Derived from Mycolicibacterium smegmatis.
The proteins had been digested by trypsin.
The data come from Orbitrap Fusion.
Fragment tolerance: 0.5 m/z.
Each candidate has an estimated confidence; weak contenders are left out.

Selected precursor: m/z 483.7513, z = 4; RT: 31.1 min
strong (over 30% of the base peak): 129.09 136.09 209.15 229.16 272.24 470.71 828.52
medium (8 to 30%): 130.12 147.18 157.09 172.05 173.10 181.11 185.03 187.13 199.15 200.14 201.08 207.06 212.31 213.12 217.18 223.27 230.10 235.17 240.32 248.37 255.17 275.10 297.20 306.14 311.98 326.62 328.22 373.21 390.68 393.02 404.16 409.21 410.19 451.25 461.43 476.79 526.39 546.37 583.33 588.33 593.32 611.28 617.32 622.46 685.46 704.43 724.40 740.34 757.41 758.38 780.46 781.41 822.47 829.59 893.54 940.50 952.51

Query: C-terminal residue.
Arginine, R.

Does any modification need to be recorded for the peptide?
None.

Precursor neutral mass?
It is 1930.976 Da, since (m/z − 1.00728) × 4 gives that value.

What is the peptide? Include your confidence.
HRETSLTDVIYAHHPR, probability 99%

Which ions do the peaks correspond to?
* 272.24 = y2+
* 409.21 = y3+
* 546.37 = y4+
* 617.32 = y5+
* 780.46 = y6+
* 893.54 = y7+
* 212.31 = b3++
* 611.28 = b5+
* 724.40 = b6+
* 940.50 = b8+
* 470.71 = b8++ or y12+++
* 593.32 = b5-H2O+ or y15-H2O+++
* 136.09 = immonium Y

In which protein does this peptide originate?
Arginine deiminase (arcA, I7GE59), residues 183 to 198.

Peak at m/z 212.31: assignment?
What appears at m/z 212.31 is b3++, namely the first 3 residues (HRE), charge 2+.

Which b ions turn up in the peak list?
b3, b5, b6 and b8.

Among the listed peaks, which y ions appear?
y2, y3, y4, y5, y6 and y7.